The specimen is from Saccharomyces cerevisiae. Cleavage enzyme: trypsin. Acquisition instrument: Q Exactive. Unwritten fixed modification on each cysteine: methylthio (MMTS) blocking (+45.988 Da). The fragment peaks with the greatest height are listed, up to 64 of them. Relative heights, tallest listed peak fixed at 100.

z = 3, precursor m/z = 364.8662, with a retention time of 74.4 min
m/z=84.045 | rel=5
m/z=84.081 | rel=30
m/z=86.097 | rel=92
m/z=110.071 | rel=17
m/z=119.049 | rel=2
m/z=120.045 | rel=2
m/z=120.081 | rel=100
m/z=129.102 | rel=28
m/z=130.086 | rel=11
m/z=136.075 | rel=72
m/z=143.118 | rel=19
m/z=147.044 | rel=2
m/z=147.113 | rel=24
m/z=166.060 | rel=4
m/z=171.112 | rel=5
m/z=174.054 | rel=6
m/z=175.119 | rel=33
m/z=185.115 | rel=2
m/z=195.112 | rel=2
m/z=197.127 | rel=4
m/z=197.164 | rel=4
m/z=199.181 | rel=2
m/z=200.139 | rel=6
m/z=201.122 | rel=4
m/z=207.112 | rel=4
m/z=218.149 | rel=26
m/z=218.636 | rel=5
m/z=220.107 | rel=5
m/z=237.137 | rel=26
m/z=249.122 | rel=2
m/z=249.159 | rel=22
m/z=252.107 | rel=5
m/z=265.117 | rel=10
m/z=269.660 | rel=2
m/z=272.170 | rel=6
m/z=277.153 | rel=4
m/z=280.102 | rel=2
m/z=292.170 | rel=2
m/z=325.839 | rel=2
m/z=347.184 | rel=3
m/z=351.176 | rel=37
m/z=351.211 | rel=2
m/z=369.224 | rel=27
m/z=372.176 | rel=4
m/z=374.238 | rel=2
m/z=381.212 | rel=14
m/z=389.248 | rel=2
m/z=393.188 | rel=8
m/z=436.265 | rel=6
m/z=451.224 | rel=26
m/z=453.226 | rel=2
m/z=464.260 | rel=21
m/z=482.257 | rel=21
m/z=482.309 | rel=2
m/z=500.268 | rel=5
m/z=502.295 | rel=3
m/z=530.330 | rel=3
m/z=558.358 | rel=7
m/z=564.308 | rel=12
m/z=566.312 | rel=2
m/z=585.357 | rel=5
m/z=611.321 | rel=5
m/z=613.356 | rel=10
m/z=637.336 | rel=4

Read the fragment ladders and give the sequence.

At charge 3+, a precursor m/z of 364.8662 gives a neutral mass of 1091.577 Da.

Series: y; read from: C-terminus; start: water plus a proton (19.018):
y1 147.113: +128.095 = K
y2 218.149: +71.036 = A
y3 381.212: +163.063 = Y
y4 482.257: +101.045 = T
Intact peptide (MH+) less the final y ion: 610.33 = a gap that this step does not resolve

b series, N-terminal residue first, counted from a proton (1.007):
b2 237.137: +236.130 = a gap that could be H + V
b3 351.176: +114.039 = N
b4 464.260: +113.084 = L/I

The complement of y 482.257 lies 147.07 from b 464.260: F

So far the sequence reads [gap 236.130]NLFTYAK, with masses in place of the unread parts. Any L could be I.

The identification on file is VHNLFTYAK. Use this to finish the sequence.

VH accounts for the 236.130 gap (calc. 236.127).
Whole peptide: calculated 1091.576 Da, measured 1091.577.

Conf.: 99%
Assigned peaks: y1 = 147.113; y2 = 218.149; y3 = 381.212; y4 = 482.257; b2 = 237.137; b3 = 351.176; b4 = 464.260; y1-H2O = 129.102; y1-NH3 = 130.086; y2-H2O = 200.139; y2-NH3 = 201.122; a4 = 436.265; int(FT) = 249.122; int(HN) = 252.107; int(TY) = 265.117; Imm-K-NH3 = 84.081; Imm-L/I = 86.097; Imm-H = 110.071; Imm-F = 120.081; Imm-Y = 136.075